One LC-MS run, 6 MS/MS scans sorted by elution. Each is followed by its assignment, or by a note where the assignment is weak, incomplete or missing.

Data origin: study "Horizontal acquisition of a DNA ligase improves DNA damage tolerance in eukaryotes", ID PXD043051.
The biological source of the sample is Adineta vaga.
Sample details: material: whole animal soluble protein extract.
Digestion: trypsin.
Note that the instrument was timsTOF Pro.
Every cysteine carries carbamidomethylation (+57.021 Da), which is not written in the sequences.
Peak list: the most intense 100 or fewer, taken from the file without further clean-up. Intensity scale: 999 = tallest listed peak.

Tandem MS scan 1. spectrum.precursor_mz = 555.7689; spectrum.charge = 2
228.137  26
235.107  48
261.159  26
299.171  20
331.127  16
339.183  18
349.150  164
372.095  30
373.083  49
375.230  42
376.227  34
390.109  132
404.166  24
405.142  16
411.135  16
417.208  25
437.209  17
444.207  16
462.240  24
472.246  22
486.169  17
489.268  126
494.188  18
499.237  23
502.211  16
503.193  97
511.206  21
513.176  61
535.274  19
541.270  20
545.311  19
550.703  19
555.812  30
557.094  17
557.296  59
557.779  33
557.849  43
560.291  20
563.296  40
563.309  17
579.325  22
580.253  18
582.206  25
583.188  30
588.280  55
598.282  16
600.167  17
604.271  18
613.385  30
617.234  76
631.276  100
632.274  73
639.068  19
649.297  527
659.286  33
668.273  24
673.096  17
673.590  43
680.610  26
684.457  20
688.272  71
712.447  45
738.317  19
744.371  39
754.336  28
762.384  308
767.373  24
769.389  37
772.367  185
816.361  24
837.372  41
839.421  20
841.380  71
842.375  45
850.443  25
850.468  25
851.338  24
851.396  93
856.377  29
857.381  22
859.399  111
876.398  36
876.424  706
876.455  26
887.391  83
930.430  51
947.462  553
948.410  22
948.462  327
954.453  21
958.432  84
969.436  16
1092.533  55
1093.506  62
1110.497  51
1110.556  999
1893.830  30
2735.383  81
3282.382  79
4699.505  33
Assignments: 375.230 (y3+ +DLK), 489.268 (y4+ +N), 649.297 (y5+ +C), 762.384 (y6+ +I), 876.424 (y7+ +N), 947.462 (y8+ +A), 235.107 (b2+ +YA), 349.150 (b3+ +N), 462.240 (b4+ +I), 851.338 (b7+ +CND), 472.246 (y4-NH3+), 744.371 (y6-H2O+), 859.399 (y7-NH3+), 930.430 (y8-NH3+), 228.137 (internal-NI), 299.171 (internal-ANI), 390.109 (internal-CND), 502.211 (internal-NICN), 503.193 (internal-ICND), 948.462 (y8+ isotope)
Matches:
1) YANICNDLK (0.99)

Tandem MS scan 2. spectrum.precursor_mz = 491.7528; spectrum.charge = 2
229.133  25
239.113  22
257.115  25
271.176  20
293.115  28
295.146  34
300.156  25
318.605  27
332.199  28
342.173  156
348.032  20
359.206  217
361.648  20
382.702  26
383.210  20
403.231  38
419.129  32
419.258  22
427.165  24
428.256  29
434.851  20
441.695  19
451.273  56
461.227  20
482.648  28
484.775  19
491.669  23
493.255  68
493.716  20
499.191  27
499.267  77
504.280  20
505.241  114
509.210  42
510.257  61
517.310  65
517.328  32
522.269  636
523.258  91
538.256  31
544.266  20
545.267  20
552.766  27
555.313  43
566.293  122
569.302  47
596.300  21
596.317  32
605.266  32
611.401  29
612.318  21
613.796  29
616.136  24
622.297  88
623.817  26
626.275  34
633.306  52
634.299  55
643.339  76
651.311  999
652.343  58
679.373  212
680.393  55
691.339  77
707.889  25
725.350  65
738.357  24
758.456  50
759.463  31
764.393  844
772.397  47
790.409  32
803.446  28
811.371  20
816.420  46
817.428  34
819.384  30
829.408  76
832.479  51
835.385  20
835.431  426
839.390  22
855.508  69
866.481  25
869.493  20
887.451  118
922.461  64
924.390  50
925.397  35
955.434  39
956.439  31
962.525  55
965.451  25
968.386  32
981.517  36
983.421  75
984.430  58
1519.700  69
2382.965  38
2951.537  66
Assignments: 359.206 (y3+ +PSR), 522.269 (y4+ +Y), 651.311 (y5+ +E), 764.393 (y6+ +I), 382.702 (y6++), 835.431 (y7+ +A), 332.199 (b3+ +FAI), 342.173 (y3-NH3+), 505.241 (y4-NH3+), 633.306 (y5-H2O+), 293.115 (internal-EY)
Matches:
1) FAIEYPSR (0.95)

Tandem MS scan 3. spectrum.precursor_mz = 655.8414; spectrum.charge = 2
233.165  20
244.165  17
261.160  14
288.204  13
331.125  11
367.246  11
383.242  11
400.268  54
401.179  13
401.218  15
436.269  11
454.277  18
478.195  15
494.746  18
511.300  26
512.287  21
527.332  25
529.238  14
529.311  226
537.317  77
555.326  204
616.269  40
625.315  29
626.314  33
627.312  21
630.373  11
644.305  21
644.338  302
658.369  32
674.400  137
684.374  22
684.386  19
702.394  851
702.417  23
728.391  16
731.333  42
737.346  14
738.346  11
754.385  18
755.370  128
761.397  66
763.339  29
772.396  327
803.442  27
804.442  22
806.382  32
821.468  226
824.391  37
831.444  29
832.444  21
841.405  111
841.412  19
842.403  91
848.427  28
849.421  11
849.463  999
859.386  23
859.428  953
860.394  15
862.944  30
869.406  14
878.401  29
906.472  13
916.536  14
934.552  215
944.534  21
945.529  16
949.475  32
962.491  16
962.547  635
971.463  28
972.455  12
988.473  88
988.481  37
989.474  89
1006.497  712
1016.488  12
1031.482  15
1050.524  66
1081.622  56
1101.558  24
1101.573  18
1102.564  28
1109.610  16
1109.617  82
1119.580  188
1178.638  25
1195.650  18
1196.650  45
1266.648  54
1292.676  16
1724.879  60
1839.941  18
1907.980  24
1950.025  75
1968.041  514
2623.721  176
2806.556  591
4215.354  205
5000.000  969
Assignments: 288.204 (y2+ +IR), 848.427 (y7+), 949.475 (y8+ +T), 1050.524 (y9+ +T), 261.160 (b2+ +FL), 233.165 (a2+)
Matches:
1) FLTTSPNFDIR (0.60)
Likely interfering peptide: RPLSTFFLFSQDERPK [z=3] - 244.165 (y2+), 367.246 (b3+), 400.268 (y3+), 454.277 (b4+), 529.311 (y4+), 555.326 (b5+), 644.338 (y5+), 702.394 (b6+), 772.396 (y6+), 849.463 (b7+), 859.428 (y7+), 962.547 (b8+), 1006.497 (y8+), 1109.617 (b9+), 1119.580 (y9+), 1196.650 (b10+), 1266.648 (y10+), 1724.879 (b14+)

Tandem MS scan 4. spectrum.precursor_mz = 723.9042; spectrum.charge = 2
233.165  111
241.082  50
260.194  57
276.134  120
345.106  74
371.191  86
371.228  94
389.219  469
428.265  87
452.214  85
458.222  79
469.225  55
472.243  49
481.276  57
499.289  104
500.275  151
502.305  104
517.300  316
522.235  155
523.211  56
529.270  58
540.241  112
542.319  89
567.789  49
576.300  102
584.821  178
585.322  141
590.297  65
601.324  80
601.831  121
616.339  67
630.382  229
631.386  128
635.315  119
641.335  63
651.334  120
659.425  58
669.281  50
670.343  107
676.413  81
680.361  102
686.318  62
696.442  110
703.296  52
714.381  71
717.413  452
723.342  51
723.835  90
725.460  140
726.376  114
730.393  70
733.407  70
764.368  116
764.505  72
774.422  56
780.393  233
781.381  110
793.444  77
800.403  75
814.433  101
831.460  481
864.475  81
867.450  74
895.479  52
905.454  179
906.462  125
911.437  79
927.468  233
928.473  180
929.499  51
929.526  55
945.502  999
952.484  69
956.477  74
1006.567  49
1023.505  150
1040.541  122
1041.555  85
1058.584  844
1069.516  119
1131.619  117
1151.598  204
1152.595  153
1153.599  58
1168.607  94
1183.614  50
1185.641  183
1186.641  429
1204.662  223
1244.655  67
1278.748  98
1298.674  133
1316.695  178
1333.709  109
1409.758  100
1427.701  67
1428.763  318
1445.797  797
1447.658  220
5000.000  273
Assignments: 260.194 (y2+ +IK), 831.460 (y7+), 945.502 (y8+ +N), 1058.584 (y9+ +L), 1186.641 (y10+ +Q), 1333.709 (y11+ +F), 389.219 (b3+ +LFQ), 502.305 (b4+ +L), 616.339 (b5+ +N), 371.228 (y3-H2O+), 814.433 (y7-NH3+), 584.821 (y10-H2O++), 1316.695 (y11-NH3+), 1040.541 (b9-H2O+), 233.165 (a2+), 585.322 (y10-H2O++ isotope)
Matches:
1) LFQLNQSINEIK (0.98)

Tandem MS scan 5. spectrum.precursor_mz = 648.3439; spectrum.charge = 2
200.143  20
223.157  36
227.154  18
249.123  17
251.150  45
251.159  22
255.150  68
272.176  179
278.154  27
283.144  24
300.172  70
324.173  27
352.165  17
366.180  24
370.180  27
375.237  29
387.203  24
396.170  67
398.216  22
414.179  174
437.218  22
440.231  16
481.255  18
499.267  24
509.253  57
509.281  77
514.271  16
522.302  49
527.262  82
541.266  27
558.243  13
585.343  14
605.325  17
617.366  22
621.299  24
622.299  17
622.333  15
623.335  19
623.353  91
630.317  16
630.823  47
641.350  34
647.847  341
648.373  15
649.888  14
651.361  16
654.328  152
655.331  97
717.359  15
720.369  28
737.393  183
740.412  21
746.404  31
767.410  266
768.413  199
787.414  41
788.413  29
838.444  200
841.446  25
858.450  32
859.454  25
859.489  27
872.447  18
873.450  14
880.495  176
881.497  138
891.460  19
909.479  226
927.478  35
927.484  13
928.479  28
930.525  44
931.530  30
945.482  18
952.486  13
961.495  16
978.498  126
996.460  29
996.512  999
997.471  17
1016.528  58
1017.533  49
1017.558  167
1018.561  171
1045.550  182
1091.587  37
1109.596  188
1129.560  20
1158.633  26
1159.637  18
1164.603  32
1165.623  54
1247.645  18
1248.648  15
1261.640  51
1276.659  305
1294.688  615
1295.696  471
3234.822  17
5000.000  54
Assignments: 375.237 (y3+ +LSR), 522.302 (y4+ +F), 623.353 (y5+ +T), 737.393 (y6+ +N), 838.444 (y7+ +T), 909.479 (y8+ +A), 996.512 (y9+ +S), 1109.596 (y10+ +L), 300.172 (b2+ +WL), 387.203 (b3+ +S), 720.369 (y6-NH3+), 891.460 (y8-H2O+), 978.498 (y9-H2O+), 1091.587 (y10-H2O+), 440.231 (b4-H2O+), 1016.528 (b9-H2O+), 272.176 (a2+), 1017.533 (b9-H2O+ isotope)
Matches:
1) WLSATNTFLSR (0.99)
Likely interfering peptide: EFHIIFASAMK [z=2] - 278.154 (y2+), 414.179 (b3+), 527.262 (b4+), 654.328 (y6+), 767.410 (y7+), 787.414 (b6+), 858.450 (b7+), 880.495 (y8+), 945.482 (b8+), 1017.558 (y9+)

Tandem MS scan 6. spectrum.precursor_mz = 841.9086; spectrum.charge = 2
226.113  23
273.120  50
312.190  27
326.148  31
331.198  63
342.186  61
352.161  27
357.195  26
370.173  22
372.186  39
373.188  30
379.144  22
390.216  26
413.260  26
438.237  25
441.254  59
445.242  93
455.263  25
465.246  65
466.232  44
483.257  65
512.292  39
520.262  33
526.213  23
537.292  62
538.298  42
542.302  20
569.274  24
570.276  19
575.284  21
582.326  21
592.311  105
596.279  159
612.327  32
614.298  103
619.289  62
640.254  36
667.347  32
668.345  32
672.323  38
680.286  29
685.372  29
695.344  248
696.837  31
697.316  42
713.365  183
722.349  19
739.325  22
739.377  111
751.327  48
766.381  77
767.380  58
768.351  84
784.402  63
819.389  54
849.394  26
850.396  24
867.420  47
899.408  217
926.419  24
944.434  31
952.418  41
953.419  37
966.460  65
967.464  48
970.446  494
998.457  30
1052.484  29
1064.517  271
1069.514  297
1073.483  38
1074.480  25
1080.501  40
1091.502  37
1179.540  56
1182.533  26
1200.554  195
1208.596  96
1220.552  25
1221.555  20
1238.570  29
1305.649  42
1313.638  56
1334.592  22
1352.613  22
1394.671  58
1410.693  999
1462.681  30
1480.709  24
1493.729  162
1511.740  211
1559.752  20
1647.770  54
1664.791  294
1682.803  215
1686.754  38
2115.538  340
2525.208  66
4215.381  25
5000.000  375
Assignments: 592.311 (y5+), 1238.570 (y10+), 1352.613 (y11+ +N), 1480.709 (y12+ +K), 331.198 (b3+ +TTK), 445.242 (b4+ +N), 1091.502 (b9+), 273.120 (y2-NH3+), 575.284 (y5-NH3+), 1220.552 (y10-H2O+), 1334.592 (y11-H2O+), 1073.483 (b9-H2O+), 1682.803 (p+), 1074.480 (b9-H2O+ isotope), 1221.555 (y10-H2O+ isotope)
Matches:
1) TTKNHGEHWKSSDR (0.80)